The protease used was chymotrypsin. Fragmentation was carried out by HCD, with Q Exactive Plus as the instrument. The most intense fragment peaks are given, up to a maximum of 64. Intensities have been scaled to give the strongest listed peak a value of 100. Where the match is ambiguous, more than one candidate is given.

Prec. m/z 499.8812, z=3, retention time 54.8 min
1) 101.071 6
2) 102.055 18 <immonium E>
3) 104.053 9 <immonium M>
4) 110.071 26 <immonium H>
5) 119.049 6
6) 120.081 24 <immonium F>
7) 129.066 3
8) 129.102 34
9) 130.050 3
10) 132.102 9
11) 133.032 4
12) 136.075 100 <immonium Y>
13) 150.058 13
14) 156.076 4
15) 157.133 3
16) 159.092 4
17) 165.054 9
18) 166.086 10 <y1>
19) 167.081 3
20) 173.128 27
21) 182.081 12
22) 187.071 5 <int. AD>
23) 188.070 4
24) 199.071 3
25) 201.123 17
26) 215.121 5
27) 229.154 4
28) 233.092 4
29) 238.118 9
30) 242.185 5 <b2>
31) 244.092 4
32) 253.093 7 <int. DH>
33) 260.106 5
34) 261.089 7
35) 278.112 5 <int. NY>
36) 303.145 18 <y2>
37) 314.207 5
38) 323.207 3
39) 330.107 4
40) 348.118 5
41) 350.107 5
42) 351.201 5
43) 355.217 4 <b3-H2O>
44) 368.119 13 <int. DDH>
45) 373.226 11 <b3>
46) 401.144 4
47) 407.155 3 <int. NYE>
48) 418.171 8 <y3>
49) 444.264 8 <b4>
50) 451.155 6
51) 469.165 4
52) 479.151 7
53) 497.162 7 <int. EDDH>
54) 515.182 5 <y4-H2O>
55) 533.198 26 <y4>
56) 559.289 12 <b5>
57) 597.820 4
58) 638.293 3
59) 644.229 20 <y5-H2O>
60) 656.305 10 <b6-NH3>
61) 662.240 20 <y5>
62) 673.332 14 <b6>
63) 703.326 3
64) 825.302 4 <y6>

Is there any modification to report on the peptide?
Nope.

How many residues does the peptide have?
12 residues.

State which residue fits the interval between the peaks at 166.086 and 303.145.
The gap comes to 137.059. The residue that fits is histidine (H), residue mass 137.059.

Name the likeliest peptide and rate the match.
  KLMADNYEDDHF, probability 99%

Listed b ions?
b2, b3, b4, b5 and b6.

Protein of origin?
ELKS/Rab6-interacting/CAST family member 1 (ERC1, Q8IUD2), residues 981 to 992.